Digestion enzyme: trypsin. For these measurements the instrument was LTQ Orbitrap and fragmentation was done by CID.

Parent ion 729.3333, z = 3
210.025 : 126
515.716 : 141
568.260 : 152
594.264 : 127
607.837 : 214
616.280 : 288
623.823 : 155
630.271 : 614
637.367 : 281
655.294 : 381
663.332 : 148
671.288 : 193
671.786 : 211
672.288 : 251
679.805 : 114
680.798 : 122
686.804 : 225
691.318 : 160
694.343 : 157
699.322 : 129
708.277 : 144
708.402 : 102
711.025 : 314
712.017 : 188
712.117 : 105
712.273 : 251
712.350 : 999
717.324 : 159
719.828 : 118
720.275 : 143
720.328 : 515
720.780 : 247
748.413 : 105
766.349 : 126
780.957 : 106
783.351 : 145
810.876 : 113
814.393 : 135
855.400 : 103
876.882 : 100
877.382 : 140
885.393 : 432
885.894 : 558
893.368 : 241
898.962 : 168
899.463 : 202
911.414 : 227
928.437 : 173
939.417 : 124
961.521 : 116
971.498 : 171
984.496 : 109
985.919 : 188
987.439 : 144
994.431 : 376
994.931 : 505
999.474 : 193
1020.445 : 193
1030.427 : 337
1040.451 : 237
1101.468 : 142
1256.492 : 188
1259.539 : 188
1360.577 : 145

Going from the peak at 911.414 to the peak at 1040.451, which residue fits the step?
Delta = 129.037; match: glutamate (E) (residue mass 129.043).

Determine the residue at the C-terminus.
Lysine [K].

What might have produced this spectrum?
VVSMPNWNAFEQQSEEYK
Certainty: confident
Could also be: -

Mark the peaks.
568.260,y4+
594.264,y9++
655.294,y5+
686.804,y11++
783.351,y6+
814.393,b7+
876.882,y14-NH3++
877.382,y14-NH3++ isotope
885.393,y14++
885.894,y14++ isotope
911.414,y7+
928.437,b8+
985.919,y16-NH3++
994.431,y16++
994.931,y16++ isotope
999.474,b9+
1040.451,y8+

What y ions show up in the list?
y4, y5, y6, y7, y8, y9, y11, y14 and y16.

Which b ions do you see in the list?
b7, b8 and b9.

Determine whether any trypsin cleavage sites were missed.
It has none.

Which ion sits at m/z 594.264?
The signal at m/z 594.264 corresponds to y9++, namely the last 9 residues (FEQQSEEYK), charge 2+.